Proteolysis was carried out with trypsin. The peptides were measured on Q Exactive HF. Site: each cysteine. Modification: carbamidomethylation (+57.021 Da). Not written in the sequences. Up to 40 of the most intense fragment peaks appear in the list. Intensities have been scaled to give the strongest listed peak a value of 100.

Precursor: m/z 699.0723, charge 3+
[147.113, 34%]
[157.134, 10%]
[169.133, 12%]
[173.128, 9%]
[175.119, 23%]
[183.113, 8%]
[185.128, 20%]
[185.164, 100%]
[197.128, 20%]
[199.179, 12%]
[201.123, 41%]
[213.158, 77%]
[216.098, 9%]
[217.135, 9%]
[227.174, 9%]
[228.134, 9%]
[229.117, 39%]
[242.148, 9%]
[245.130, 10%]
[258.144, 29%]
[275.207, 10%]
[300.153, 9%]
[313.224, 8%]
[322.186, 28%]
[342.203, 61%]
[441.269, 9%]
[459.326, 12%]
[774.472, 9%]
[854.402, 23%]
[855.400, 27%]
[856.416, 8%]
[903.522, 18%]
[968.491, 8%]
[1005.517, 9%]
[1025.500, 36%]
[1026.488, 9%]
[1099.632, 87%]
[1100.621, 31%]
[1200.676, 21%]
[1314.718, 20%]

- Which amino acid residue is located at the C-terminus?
  Lysine (K).

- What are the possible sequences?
  LVEVIAGVNTPVETVDAIKK
Posterior probability: 0.99

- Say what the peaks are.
  147.113 is y1 | 157.134 is int IA-CO | 169.133 is int PV-CO | 173.128 is int TV-CO | 183.113 is int TV-H2O | 185.128 is int IA | 185.164 is a2 | 197.128 is int PV | 201.123 is int TV | 213.158 is b2 | 216.098 is int NT | 228.134 is int AGV | 229.117 is int VE | 242.148 is int IAG | 275.207 is y2 | 300.153 is int DAI | 313.224 is int AIK | 342.203 is b3 | 441.269 is b4 | 459.326 is y4 | 774.472 is y7 | 903.522 is y8 | 1099.632 is y10 | 1100.621 is y10 isotope | 1200.676 is y11 | 1314.718 is y12

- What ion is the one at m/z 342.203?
  m/z 342.203 is assigned as b3, that is, the first 3 residues (LVE), charge 1+.

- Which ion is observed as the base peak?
  The peak at m/z 185.164 is assigned to a2, which represents the first 2 residues (LV), charge 1+, minus CO.

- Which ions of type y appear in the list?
  y1, y2, y4, y7, y8, y10, y11 and y12.

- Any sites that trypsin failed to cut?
  1 found, after K19.